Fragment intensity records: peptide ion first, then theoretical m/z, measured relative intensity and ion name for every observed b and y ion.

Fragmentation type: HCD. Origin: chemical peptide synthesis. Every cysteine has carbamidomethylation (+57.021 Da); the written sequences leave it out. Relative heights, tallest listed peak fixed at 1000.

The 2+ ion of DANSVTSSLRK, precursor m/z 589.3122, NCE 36
-----
{147.113, 111} [y1]
{187.071, 217} [b2]
{301.114, 125} [b3]
{303.214, 20} [y2]
{346.208, 13} [y6^2]
{388.146, 155} [b4]
{395.743, 17} [y7^2]
{416.298, 23} [y3]
{439.259, 21} [y8^2]
{496.280, 27} [y9^2]
{503.330, 100} [y4]
{516.259, 22} [b10^2]
{590.362, 143} [y5]
{691.410, 1000} [y6]
{790.478, 323} [y7]
{877.510, 269} [y8]
{991.553, 61} [y9]
{1031.512, 16} [b10]
-----

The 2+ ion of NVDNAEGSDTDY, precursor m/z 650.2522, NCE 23
-----
{182.081, 1000} [y1]
{214.119, 168} [b2]
{297.108, 440} [y2]
{398.156, 145} [y3]
{443.188, 116} [b4]
{514.226, 387} [b5]
{643.268, 474} [b6]
{657.236, 313} [y6]
{700.290, 97} [b7]
{786.279, 191} [y7]
{787.322, 118} [b8]
{902.349, 206} [b9]
{1003.396, 134} [b10]
{1118.423, 606} [b11]
-----

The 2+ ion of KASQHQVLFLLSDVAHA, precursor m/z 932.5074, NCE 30
-----
{200.139, 17} [b2]
{227.114, 1000} [y2]
{287.171, 20} [b3]
{298.151, 384} [y3]
{397.219, 185} [y4]
{415.230, 60} [b4]
{446.754, 21} [b8^2]
{512.246, 74} [y5]
{520.288, 104} [b9^2]
{552.289, 180} [b5]
{576.830, 169} [b10^2]
{599.278, 171} [y6]
{633.372, 141} [b11^2]
{676.888, 33} [b12^2]
{680.347, 159} [b6]
{712.362, 125} [y7]
{725.396, 144} [y13^2]
{734.401, 275} [b13^2]
{779.416, 226} [b7]
{783.936, 73} [b14^2]
{819.454, 122} [b15^2]
{825.446, 112} [y8]
{832.941, 75} [y15^2]
{868.460, 85} [y16^2]
{887.984, 267} [b16^2]
{892.500, 180} [b8]
{972.515, 141} [y9]
{1039.568, 136} [b9]
{1085.599, 154} [y10]
{1152.652, 147} [b10]
{1265.736, 83} [b11]
{1312.726, 64} [y12]
{1352.769, 29} [b12]
{1449.785, 36} [y13]
{1467.795, 40} [b13]
{1566.864, 25} [b14]
{1637.901, 21} [b15]
-----

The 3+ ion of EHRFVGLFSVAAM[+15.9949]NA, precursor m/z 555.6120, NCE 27
-----
{204.098, 230} [y2]
{267.109, 44} [b2]
{335.177, 30} [b5^2]
{351.133, 55} [y3]
{420.230, 120} [b7^2]
{493.764, 202} [b8^2]
{537.280, 397} [b9^2]
{586.814, 264} [b10^2]
{622.333, 1000} [b11^2]
{657.851, 714} [b12^2]
{669.347, 35} [b5]
{726.368, 110} [b6]
{731.369, 181} [b13^2]
{839.452, 136} [b7]
{986.521, 43} [b8]
{1073.553, 38} [b9]
-----

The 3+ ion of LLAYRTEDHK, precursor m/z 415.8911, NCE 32
-----
{147.113, 430} [y1]
{227.175, 272} [b2]
{284.172, 926} [y2]
{298.213, 8} [b3]
{399.199, 59} [y3]
{474.730, 85} [y7^2]
{510.249, 1000} [y8^2]
{528.241, 6} [y4]
{566.791, 546} [y9^2]
{629.289, 50} [y5]
{785.390, 26} [y6]
{948.453, 33} [y7]
{962.494, 29} [b8]
{1019.490, 22} [y8]
-----

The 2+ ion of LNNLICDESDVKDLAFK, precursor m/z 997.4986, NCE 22
-----
{147.113, 166} [y1]
{228.134, 245} [b2]
{294.181, 302} [y2]
{342.177, 421} [b3]
{365.218, 200} [y3]
{455.261, 726} [b4]
{478.302, 235} [y4]
{568.345, 481} [b5]
{593.329, 222} [y5]
{721.424, 211} [y6]
{770.372, 187} [y13^2]
{820.493, 301} [y7]
{826.914, 542} [y14^2]
{843.403, 197} [b7]
{883.935, 514} [y15^2]
{924.446, 125} [b16^2]
{1022.552, 196} [y9]
{1151.594, 353} [y10]
{1174.505, 203} [b10]
{1266.621, 218} [y11]
{1426.652, 1000} [y12]
{1516.695, 157} [b13]
{1539.736, 452} [y13]
{1700.816, 143} [b15]
-----

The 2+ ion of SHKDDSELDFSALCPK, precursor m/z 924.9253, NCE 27
-----
{225.098, 1000} [b2]
{244.166, 881} [y2]
{353.193, 283} [b3]
{404.196, 524} [y3]
{468.220, 248} [b4]
{583.247, 236} [b5]
{799.322, 249} [b7]
{803.346, 229} [b14^2]
{812.880, 919} [y14^2]
{822.418, 204} [y7]
{881.409, 235} [y15^2]
{937.445, 393} [y8]
{1027.433, 212} [b9]
{1050.529, 461} [y9]
{1174.501, 172} [b10]
{1266.604, 304} [y11]
{1381.630, 321} [y12]
{1445.654, 197} [b13]
{1496.657, 702} [y13]
{1605.685, 385} [b14]
{1624.752, 273} [y14]
-----

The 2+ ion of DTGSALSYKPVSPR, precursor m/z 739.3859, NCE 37
-----
{175.119, 93} [y1]
{217.082, 176} [b2]
{272.172, 132} [y2]
{274.103, 68} [b3]
{359.204, 101} [y3]
{361.135, 105} [b4]
{432.173, 107} [b5]
{458.272, 29} [y4]
{467.261, 28} [y8^2]
{523.803, 57} [y9^2]
{545.257, 36} [b6]
{555.325, 1000} [y5]
{559.322, 33} [y10^2]
{560.288, 10} [b11^2]
{602.838, 32} [y11^2]
{631.349, 44} [y12^2]
{632.289, 14} [b7]
{681.872, 14} [y13^2]
{683.420, 310} [y6]
{846.483, 375} [y7]
{933.515, 833} [y8]
{1020.500, 9} [b10]
{1046.599, 367} [y9]
{1117.636, 166} [y10]
{1204.668, 69} [y11]
{1261.690, 98} [y12]
-----

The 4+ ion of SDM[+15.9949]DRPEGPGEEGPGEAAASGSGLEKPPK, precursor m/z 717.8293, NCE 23
-----
{147.113, 11} [y1]
{171.113, 8} [y3^2]
{203.066, 159} [b2]
{235.160, 16} [y4^2]
{244.166, 17} [y2]
{311.118, 21} [b5^2]
{341.218, 175} [y3]
{350.102, 47} [b3]
{359.645, 26} [b6^2]
{384.734, 19} [y7^2]
{424.166, 69} [b7^2]
{428.250, 26} [y8^2]
{452.677, 112} [b8^2]
{456.761, 29} [y9^2]
{465.129, 32} [b4]
{469.313, 47} [y4]
{499.263, 349} [y16^3]
{500.277, 101} [y10^2]
{501.203, 87} [b9^2]
{518.270, 272} [y17^3]
{529.714, 120} [b10^2]
{535.796, 66} [y11^2]
{561.285, 34} [y18^3]
{571.314, 111} [y12^2]
{594.235, 400} [b11^2]
{598.356, 41} [y5]
{604.299, 26} [y19^3]
{606.833, 179} [y13^2]
{621.230, 215} [b5]
{655.657, 624} [y21^3]
{658.757, 409} [b12^2]
{671.354, 81} [y14^2]
{674.664, 374} [y22^3]
{687.267, 303} [b13^2]
{699.865, 135} [y15^2]
{717.678, 175} [y23^3]
{748.391, 794} [y16^2]
{750.029, 155} [y24^3]
{764.304, 21} [b15^2]
{768.461, 33} [y7]
{776.902, 1000} [y17^2]
{802.063, 33} [y25^3]
{828.826, 34} [b16^2]
{840.405, 135} [y26^3]
{841.423, 558} [y18^2]
{847.325, 242} [b7]
{864.344, 42} [b17^2]
{889.417, 198} [y27^3]
{899.863, 33} [b18^2]
{904.346, 324} [b8]
{905.945, 110} [y19^2]
{912.515, 55} [y9]
{934.455, 187} [y20^2]
{982.982, 77} [y21^2]
{999.547, 70} [y10]
{1011.492, 69} [y22^2]
{1058.421, 43} [b10]
{1070.584, 36} [y11]
{1141.621, 23} [y12]
{1187.463, 60} [b11]
{1316.506, 42} [b12]
{1373.527, 53} [b13]
-----

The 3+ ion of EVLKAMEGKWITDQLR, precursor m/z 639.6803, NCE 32
-----
{175.119, 120} [y1]
{229.118, 320} [b2]
{288.203, 32} [y2]
{342.202, 51} [b3]
{373.214, 13} [y6^2]
{416.262, 270} [y3]
{466.253, 21} [y7^2]
{470.297, 30} [b4]
{530.301, 34} [y8^2]
{531.289, 180} [y4]
{541.334, 54} [b5]
{558.812, 93} [y9^2]
{586.810, 94} [b10^2]
{623.333, 43} [y10^2]
{632.336, 1000} [y5]
{643.352, 24} [b11^2]
{672.375, 42} [b6]
{688.853, 95} [y11^2]
{724.372, 256} [y12^2]
{745.420, 738} [y6]
{751.390, 8} [b13^2]
{788.419, 215} [y13^2]
{801.417, 69} [b7]
{815.419, 9} [b14^2]
{844.961, 179} [y14^2]
{858.439, 33} [b8]
{931.500, 511} [y7]
{986.534, 101} [b9]
{1059.595, 15} [y8]
{1116.616, 46} [y9]
{1172.613, 9} [b10]
{1245.659, 29} [y10]
{1376.699, 12} [y11]
{1447.736, 17} [y12]
-----

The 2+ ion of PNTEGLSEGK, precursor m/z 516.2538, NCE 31
-----
{147.113, 270} [y1]
{204.134, 426} [y2]
{212.103, 736} [b2]
{313.151, 153} [b3]
{333.177, 108} [y3]
{420.209, 321} [y4]
{442.193, 146} [b4]
{533.293, 91} [y5]
{590.314, 622} [y6]
{719.357, 371} [y7]
{820.405, 1000} [y8]
{934.448, 856} [y9]
-----

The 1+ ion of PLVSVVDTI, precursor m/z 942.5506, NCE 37
-----
{132.102, 7} [y1]
{211.144, 1000} [b2]
{233.150, 39} [y2]
{310.213, 328} [b3]
{348.177, 9} [y3]
{397.245, 304} [b4]
{496.313, 57} [b5]
{595.381, 10} [b6]
{710.408, 5} [b7]
-----

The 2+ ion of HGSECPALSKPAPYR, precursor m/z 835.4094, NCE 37
-----
{175.119, 141} [y1]
{195.088, 678} [b2]
{282.120, 193} [b3]
{411.162, 189} [b4]
{435.235, 149} [y3]
{506.272, 39} [y4]
{550.317, 40} [y10^2]
{571.193, 258} [b5]
{603.325, 471} [y5]
{630.332, 50} [y11^2]
{731.420, 114} [y6]
{739.283, 44} [b7]
{766.880, 42} [y14^2]
{818.452, 286} [y7]
{852.367, 90} [b8]
{931.536, 146} [y8]
{939.399, 31} [b9]
{1002.573, 91} [y9]
{1067.494, 41} [b10]
{1099.626, 1000} [y10]
{1259.656, 290} [y11]
{1388.699, 139} [y12]
{1475.731, 157} [y13]
{1532.753, 193} [y14]
-----